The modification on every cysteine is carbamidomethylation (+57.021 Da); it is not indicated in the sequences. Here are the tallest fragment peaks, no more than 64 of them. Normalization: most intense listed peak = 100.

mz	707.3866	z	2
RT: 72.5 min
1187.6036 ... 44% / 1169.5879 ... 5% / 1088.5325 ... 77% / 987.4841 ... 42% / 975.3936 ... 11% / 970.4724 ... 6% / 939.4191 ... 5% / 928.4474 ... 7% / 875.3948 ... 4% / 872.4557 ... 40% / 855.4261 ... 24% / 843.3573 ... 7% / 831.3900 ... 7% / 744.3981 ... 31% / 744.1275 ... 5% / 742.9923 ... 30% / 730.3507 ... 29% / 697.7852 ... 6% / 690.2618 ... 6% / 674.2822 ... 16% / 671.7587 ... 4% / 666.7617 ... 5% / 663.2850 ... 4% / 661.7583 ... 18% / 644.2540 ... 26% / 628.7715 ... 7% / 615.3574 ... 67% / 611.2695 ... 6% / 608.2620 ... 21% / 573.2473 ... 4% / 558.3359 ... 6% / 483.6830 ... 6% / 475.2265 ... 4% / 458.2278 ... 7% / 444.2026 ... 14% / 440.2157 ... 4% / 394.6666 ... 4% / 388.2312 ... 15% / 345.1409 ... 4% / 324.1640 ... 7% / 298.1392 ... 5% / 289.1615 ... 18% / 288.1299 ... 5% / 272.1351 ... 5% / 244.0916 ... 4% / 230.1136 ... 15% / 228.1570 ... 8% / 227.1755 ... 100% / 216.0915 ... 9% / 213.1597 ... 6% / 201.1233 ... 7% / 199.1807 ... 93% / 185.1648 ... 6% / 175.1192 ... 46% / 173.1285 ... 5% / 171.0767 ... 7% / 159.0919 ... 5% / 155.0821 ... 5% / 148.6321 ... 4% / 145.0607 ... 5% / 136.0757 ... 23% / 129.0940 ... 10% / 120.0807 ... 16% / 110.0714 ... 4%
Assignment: LLVTDQEGGIVNR (high)
Modified residues: none | Formula: C60H104N18O21 | Monoisotopic mass: 1412.7623 Da | Backbone bonds with an ion: 10 of 12 | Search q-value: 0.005 | Order not shown by the fragments: G9-I10
Fragment assignments: 173.1285 [int. VT-28], 175.1192 [y1], 185.1648 [int. LV-28], 199.1807 [a2], 201.1233 [int. VT], 213.1597 [int. LV], 227.1755 [b2], 244.0916 [int. DQ], 272.1351 [y2-17], 289.1615 [y2], 345.1409 [int. TDQ], 388.2312 [y3], 558.3359 [y5], 615.3574 [y6], 744.3981 [y7], 855.4261 [y8-17], 872.4557 [y8], 987.4841 [y9], 1088.5325 [y10], 1169.5879 [y11-18], 1187.6036 [y11]

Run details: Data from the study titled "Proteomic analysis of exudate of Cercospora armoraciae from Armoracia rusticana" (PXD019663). The analysed material came from Cercospora armoraciae. Exudate collected after 20 days on PDA; cold acetone precipitation, urea/SDS solubilisation, DTT/iodoacetamide, filter-aided trypsin digestion; nano-LC C18 120 min gradient on Q Exactive, data-dependent HCD MS/MS, label-free. Recorded for this sample: material: hyphal exudate droplets; medium: potato dextrose agar; time: 20 days growth. Proteolysis: trypsin. The instrument in this experiment was Orbitrap Fusion Lumos.